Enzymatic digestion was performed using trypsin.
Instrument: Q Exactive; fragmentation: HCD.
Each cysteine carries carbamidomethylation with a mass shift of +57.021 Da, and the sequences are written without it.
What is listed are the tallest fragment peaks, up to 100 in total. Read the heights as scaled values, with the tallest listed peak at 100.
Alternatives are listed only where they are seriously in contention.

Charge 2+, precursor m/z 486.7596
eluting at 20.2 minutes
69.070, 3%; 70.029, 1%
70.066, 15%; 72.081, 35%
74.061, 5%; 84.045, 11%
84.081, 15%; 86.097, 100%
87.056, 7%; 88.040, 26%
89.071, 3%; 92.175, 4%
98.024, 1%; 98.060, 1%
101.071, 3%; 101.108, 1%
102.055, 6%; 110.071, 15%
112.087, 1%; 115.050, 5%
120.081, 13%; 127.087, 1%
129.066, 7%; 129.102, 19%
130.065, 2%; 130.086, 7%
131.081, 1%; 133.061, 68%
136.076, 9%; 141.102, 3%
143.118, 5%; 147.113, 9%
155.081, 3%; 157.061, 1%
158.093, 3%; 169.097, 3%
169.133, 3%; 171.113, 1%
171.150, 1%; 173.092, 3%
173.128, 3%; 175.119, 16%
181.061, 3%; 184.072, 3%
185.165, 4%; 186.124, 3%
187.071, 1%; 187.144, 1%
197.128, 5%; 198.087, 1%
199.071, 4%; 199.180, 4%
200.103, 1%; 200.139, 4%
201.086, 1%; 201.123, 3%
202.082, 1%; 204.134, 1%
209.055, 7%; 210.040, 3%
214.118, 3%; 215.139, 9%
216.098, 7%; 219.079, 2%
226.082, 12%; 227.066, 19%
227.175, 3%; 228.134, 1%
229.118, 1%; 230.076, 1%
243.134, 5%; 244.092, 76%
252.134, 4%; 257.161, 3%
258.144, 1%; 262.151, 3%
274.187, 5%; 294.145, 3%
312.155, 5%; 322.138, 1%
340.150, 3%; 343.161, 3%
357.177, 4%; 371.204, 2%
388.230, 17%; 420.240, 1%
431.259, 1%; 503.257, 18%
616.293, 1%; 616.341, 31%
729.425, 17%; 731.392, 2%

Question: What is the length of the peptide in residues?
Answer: Residues: 8.

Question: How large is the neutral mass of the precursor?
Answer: A neutral mass of 971.505 Da follows from (m/z − 1.00728) × 2.

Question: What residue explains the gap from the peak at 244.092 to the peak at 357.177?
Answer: The spacing comes out at 113.085. That corresponds to leucine or isoleucine (L/I), residue mass 113.084.

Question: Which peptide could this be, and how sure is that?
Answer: DQIIDNVR
Confidence: 0.99

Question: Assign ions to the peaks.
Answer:
* 86.097 = imm L/I
* 244.092 = b2
* 72.081 = imm V
* 616.341 = y5
* 88.040 = a1
* 227.066 = b2-NH3
* 503.257 = y4
* 729.425 = y6
* 388.230 = y3
* 175.119 = y1
* 226.082 = b2-H2O
* 84.045 = imm Q-NH3
* 216.098 = a2
* 87.056 = imm N
* 274.187 = y2
* 199.180 = internal II-CO
* 357.177 = b3
* 252.134 = y4²⁺
* 201.123 = internal ID-CO
* 340.150 = b3-NH3
* 257.161 = y2-NH3
* 101.071 = imm Q
* 343.161 = internal IDN
* 158.093 = y1-NH3
* 214.118 = internal NV
* 186.124 = internal NV-CO
* 227.175 = internal II
* 371.204 = y3-NH3
* 112.087 = imm R-NH3
* 202.082 = internal DN-CO
* 420.240 = y7-H2O²⁺
* 230.076 = internal DN
* 229.118 = internal ID

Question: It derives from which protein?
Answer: Membrane protein, putative phage protein (VSAL_I1921, B6EGM6), residues 83 to 90.